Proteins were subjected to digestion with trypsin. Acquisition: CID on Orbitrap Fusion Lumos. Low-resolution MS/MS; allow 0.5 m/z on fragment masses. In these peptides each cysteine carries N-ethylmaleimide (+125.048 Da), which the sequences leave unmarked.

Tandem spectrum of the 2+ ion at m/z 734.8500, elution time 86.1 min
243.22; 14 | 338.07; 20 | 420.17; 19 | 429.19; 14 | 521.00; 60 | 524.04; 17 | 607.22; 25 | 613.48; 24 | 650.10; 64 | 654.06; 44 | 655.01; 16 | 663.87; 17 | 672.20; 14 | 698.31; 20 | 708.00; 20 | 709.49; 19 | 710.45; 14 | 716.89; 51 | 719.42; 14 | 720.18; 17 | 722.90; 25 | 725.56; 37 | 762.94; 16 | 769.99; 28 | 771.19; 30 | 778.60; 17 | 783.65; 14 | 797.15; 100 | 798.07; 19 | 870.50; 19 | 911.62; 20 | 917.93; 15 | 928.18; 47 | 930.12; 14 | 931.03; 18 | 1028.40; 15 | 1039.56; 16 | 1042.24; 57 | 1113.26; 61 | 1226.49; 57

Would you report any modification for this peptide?
No, none.

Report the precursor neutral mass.
That works out to 1467.685 Da: (m/z − 1.00728) × 2.

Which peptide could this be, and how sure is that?
ELIANMFETMNR - almost certain

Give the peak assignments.
y3 420.17; y4 521.00; y5 650.10; y6 797.15; y7 928.18; y8 1042.24; y9 1113.26; y10 1226.49; b6 672.20; b3-H2O 338.07; b5-NH3 524.04; b6-H2O 654.06; prec-H2O++ 725.56; b6-H2O M+1 655.01; y6 M+1 798.07

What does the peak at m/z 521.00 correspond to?
The peak at m/z 521.00 is assigned to y4, which represents the last 4 residues (TMNR), charge 1+.

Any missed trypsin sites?
No missed sites.